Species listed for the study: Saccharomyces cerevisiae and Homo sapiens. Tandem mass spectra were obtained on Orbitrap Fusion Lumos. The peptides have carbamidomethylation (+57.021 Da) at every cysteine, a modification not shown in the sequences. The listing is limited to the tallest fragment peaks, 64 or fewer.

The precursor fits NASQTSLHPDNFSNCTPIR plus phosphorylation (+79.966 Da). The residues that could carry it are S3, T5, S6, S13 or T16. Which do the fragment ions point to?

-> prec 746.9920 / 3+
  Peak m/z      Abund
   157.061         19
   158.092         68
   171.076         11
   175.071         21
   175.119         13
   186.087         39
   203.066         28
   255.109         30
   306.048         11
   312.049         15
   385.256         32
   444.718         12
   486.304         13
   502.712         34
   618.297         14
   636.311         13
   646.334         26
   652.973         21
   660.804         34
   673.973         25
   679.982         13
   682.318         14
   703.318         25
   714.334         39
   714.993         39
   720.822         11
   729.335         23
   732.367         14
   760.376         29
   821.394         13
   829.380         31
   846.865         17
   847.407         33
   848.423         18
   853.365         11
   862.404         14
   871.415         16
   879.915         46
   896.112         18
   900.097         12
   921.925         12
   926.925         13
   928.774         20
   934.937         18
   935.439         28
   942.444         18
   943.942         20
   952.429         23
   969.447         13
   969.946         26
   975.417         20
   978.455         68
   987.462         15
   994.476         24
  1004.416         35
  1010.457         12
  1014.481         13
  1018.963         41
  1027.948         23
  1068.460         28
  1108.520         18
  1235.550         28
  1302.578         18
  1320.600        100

Position of the modification: S3. Written out: NAS(ph)QTSLHPDNFSNCTPIR. What is seen for y15²⁺ at 879.915 and y16²⁺ at 943.942 fits S3 and does not fit T5. When tested against y15²⁺ at 879.915 and y16²⁺ at 943.942, the placement at S3 holds and the placement at S6 does not. It is S3, and not S13, that fits y11²⁺ at 660.804, y15²⁺ at 879.915 and y11 at 1320.600.

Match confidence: probable
Fragment assignments:
175.119	y1
385.256	y3
486.304	y4
646.334	y5
760.376	y6
847.407	y7
994.476	y8
1108.520	y9
1320.600	y11
660.804	y11²⁺
729.335	y12²⁺
879.915	y15²⁺
943.942	y16²⁺
186.087	b2
1302.578	y11-H2O
720.822	y12-NH3²⁺
934.937	y16-H2O²⁺
935.439	y16-NH3²⁺
978.455	y17-H3PO4²⁺
255.109	b3-H3PO4
821.394	b8-H3PO4
158.092	a2
714.334	precursor-H3PO4³⁺
848.423	y7 isotope